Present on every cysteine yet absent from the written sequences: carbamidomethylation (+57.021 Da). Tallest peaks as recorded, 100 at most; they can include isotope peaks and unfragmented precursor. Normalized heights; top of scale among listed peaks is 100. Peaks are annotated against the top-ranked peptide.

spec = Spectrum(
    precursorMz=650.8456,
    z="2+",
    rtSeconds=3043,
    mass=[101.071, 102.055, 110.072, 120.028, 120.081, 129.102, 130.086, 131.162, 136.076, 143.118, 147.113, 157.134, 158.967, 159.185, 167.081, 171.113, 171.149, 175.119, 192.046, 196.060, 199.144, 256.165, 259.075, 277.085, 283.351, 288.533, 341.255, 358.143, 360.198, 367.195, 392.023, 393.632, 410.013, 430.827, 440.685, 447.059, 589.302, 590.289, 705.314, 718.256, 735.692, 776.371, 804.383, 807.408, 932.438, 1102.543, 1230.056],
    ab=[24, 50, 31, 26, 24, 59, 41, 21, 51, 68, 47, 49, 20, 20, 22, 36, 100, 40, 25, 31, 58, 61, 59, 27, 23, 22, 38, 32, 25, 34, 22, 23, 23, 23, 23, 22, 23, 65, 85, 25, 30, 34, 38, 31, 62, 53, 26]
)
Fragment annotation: {"175.119": "y1 +R", "360.198": "y4 +GAG", "590.289": "y6 +TE", "705.314": "y7 +D", "804.383": "y8 +V", "932.438": "y9 +Q", "1102.543": "y11 +GI", "199.144": "b2 +VV", "256.165": "b3 +G", "171.149": "a2", "101.071": "imm. Q", "102.055": "imm. E"}
Putative peptide: VVGIQVDTEGAGR (99%)
Modified residues: none
Precursor mass error: -1.3 ppm
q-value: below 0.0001
Taxon: Dicentrarchus labrax
Precursor neutral mass: 1299.677 Da
Stretches of unproven order: T8-E9, G10-G12

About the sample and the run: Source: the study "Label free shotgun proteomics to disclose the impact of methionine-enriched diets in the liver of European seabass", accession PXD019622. The sample is from Dicentrarchus labrax. Liver protein extracted in urea/thiourea/CHAPS, 2-D cleanup, SP3 preparation, Trypsin/LysC digestion; nanoLC on 50 cm C18 EASY-Spray column coupled to Q Exactive, positive DDA top-10 HCD; TOP3 precursor-intensity label-free quantification. Conditions of this sample: material: liver; time: 85 days of feeding. For digestion, trypsin was used. Acquisition was done on Q Exactive.